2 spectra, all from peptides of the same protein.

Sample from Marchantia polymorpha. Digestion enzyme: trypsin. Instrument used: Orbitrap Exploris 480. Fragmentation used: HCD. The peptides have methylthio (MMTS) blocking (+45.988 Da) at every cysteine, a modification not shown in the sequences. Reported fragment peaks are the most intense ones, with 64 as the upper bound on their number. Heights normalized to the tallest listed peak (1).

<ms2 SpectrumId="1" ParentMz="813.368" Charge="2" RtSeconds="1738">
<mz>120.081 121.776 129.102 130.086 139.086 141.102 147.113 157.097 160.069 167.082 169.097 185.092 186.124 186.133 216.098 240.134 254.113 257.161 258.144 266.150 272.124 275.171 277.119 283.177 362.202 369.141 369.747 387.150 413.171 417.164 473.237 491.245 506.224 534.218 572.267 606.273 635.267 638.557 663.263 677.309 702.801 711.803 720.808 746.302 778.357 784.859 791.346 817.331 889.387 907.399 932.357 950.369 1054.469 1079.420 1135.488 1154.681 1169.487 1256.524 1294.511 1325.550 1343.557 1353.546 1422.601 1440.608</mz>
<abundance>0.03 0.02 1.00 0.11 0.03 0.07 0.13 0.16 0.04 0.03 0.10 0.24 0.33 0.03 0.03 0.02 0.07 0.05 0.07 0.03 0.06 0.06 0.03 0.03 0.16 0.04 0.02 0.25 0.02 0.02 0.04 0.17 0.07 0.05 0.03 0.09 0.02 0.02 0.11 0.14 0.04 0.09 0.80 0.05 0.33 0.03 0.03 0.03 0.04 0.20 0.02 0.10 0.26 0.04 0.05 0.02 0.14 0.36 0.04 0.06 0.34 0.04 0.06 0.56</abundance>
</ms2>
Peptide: GKPSSDFETADESQK 99%
Fragment annotation: imm. F at 120.081 | y(1)-H2O at 129.102 | y(1)-NH3 at 130.086 | y(1) at 147.113 | internal-PS-CO at 157.097 | internal-PS-H2O at 167.082 | b(2)-NH3 at 169.097 | internal-PS at 185.092 | b(2) at 186.124 | internal-SQ at 216.098 | internal-PSS-H2O at 254.113 | y(2)-H2O at 257.161 | y(2)-NH3 at 258.144 | b(3)-NH3 at 266.150 | internal-PSS at 272.124 | y(2) at 275.171 | internal-FE at 277.119 | b(3) at 283.177 | y(3) at 362.202 | internal-PSSD at 387.150 | internal-ETAD at 417.164 | y(4)-H2O at 473.237 | y(4) at 491.245 | internal-PSSDF at 534.218 | b(6) at 572.267 | y(5) at 606.273 | internal-PSSDFE at 663.263 | y(6) at 677.309 | y(13)-H2O^2 at 711.803 | y(13)^2 at 720.808 | y(7) at 778.357 | y(14)^2 at 784.859 | y(8)-H2O at 889.387 | y(8) at 907.399 | y(9) at 1054.469 | b(11) at 1135.488 | y(10) at 1169.487 | y(11) at 1256.524 | y(12)-H2O at 1325.550 | y(12) at 1343.557 | y(13)-H2O at 1422.601 | y(13) at 1440.608

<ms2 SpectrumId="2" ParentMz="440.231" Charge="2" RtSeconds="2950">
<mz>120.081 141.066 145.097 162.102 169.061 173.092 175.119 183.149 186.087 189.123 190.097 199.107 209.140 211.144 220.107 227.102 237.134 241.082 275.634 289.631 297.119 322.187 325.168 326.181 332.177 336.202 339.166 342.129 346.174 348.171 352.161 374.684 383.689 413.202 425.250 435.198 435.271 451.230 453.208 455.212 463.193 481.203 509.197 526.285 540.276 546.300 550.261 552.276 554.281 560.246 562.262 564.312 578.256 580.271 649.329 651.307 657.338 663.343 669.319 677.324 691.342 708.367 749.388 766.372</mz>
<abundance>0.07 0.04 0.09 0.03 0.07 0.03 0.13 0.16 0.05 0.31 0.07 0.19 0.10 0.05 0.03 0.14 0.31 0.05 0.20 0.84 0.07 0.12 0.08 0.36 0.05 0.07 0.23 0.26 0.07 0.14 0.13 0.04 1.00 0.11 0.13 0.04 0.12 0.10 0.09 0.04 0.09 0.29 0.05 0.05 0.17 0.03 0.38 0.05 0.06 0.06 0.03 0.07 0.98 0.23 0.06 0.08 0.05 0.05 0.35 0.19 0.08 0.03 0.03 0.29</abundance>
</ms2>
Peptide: LPEDVHVA 99%
Fragment annotation: a(2) at 183.149 | y(2) at 189.123 | b(2) at 211.144 | y(3) at 326.181 | internal-VHV at 336.202 | internal-PED at 342.129 | b(6)^2 at 346.174 | internal-DVH at 352.161 | y(7)-H2O^2 at 374.684 | y(7)^2 at 383.689 | y(4) at 425.250 | internal-DVHV at 451.230 | b(4) at 455.212 | internal-EDVH at 481.203 | a(5) at 526.285 | y(5) at 540.276 | b(5) at 554.281 | internal-PEDVH at 578.256 | y(6)-H2O at 651.307 | a(6) at 663.343 | y(6) at 669.319 | internal-PEDVHV at 677.324 | b(6) at 691.342 | y(7) at 766.372

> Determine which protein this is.
Uncharacterized protein (AXG93_163s1270, A0A176VCA7).

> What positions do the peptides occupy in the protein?
LPEDVHVA (378-385), GKPSSDFETADESQK (862-876).

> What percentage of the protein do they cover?
Out of 1384 residues, 23; that is 2%.